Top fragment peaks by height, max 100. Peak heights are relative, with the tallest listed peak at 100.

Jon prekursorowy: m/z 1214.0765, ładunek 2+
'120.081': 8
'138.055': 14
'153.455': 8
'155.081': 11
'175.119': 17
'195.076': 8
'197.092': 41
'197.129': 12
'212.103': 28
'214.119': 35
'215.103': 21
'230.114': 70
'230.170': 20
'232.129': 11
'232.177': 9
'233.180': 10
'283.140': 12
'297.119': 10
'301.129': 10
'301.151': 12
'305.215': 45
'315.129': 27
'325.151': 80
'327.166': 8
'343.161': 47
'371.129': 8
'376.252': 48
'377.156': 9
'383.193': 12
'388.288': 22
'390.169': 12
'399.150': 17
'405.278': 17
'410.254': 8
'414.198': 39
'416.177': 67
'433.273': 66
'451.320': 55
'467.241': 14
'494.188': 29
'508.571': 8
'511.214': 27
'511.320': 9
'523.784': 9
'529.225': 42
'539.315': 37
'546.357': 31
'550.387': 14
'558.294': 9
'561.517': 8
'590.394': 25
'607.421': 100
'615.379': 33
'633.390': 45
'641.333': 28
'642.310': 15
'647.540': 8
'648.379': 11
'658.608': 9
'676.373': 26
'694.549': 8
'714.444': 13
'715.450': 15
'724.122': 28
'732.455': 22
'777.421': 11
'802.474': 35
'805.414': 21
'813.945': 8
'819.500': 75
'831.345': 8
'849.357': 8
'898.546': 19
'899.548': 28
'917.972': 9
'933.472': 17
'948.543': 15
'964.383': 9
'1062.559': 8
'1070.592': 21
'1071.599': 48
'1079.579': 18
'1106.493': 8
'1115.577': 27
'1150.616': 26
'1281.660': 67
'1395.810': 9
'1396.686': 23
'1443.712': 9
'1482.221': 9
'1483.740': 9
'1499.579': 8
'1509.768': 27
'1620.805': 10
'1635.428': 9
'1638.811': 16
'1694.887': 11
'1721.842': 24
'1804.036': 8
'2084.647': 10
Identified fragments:
197.092: b2-H2O
215.103: b2
283.140: int. TQA-H2O
301.151: int. TQA
305.215: intact tag
315.129: int. QAD
325.151: b3-H2O
343.161: b3
390.169: int. LM[Oxidation]E
414.198: b4
416.177: int. TQAD
451.320: y1
511.214: b5-H2O
529.225: b5
590.394: y2-NH3
607.421: y2
642.310: b6
802.474: y4-NH3
819.500: y4
948.543: y5
1062.559: y6-NH3
1079.579: y6
1150.616: y7
1281.660: y8
1396.686: y9
1509.768: y10
1620.805: y11-H2O
1638.811: y11
1721.842: y12-CH4SO
Putative peptide: [Acetyl]-ATQADLM[Oxidation]ELDMAMEPDRK[TMTpro]
Probability correct: 99%
Could also be: nothing close
PTMs: acetylation on the N-terminus, oxidation on M7 and a TMTpro tag on K18
Error: -2.8 ppm
Intensity explained: 45%
Backbone bonds with an ion: 15 of 17
Species: Rattus norvegicus
Order not fixed by the main ion series: A1-T2, P15-D16

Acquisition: Origin (species): Rattus norvegicus. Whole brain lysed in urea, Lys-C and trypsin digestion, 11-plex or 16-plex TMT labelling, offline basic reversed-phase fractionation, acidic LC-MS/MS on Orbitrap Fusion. Sample details: material: whole brain. Protease for the digest: trypsin. Instrument = Orbitrap Fusion; fragmentation = HCD.